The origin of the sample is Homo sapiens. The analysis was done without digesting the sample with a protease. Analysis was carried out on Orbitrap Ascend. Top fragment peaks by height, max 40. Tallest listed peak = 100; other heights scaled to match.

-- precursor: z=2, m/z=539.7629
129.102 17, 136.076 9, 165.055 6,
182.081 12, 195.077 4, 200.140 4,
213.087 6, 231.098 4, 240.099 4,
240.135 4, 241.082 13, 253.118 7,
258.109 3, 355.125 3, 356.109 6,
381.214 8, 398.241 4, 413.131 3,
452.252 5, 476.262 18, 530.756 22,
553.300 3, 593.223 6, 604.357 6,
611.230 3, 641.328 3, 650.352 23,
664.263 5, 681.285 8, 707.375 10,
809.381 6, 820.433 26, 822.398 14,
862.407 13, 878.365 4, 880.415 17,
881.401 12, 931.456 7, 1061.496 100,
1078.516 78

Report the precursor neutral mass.
Multiplying (m/z − 1.00728) by 2 gives a neutral mass of 1077.511 Da.

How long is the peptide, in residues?
10 residues.

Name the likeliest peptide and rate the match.
QENGPTAKAY
Match confidence: 99%

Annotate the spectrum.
{"136.076": "imm(Y)", "182.081": "y1", "240.099": "b2-H2O", "241.082": "b2-NH3", "253.118": "y2", "258.109": "b2", "355.125": "b3-NH3", "381.214": "y3", "398.241": "int. PTAK", "452.252": "y4", "530.756": "precursor-H2O^2", "553.300": "y5", "650.352": "y6", "681.285": "b7-NH3", "707.375": "y7", "809.381": "b8-NH3", "880.415": "b9-NH3", "1078.516": "precursor"}

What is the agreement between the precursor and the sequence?
The computed m/z is 539.7618; the error is therefore +2.0 ppm.